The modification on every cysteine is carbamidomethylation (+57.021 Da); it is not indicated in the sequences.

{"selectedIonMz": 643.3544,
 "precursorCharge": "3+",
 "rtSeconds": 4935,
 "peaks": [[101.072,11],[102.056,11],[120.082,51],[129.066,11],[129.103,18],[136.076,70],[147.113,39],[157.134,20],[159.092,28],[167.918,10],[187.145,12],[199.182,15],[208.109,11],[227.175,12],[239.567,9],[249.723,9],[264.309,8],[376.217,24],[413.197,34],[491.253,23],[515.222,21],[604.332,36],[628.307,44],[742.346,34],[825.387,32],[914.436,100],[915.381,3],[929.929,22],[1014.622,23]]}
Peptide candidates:
1) RNEDLNTALALILDASAK (prob. 0.90)
PTMs: none | Formula: C82H142N24O29 | Share of listed intensity explained: 60% | Bond coverage: 7 of 17 | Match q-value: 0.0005 | Protein: DUF4139 domain-containing protein (HMPREF9195_00629, A0AA87TFT8) | Location: 176-193 | Measured neutral mass: 1927.041 Da
Annotation:
102.056 immonium E
129.103 y1-H2O
147.113 y1
199.182 internal LI-CO
227.175 internal LI
376.217 y4
413.197 b7-H2O^2
515.222 b4
604.332 y6
628.307 b5
742.346 b6
825.387 b7-H2O
914.436 b8
1014.622 y10

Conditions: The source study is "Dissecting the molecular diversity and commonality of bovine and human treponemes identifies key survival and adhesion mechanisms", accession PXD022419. Sample details: material: cell pellet. Digestion of the proteins employed trypsin. Instrument used: Q Exactive.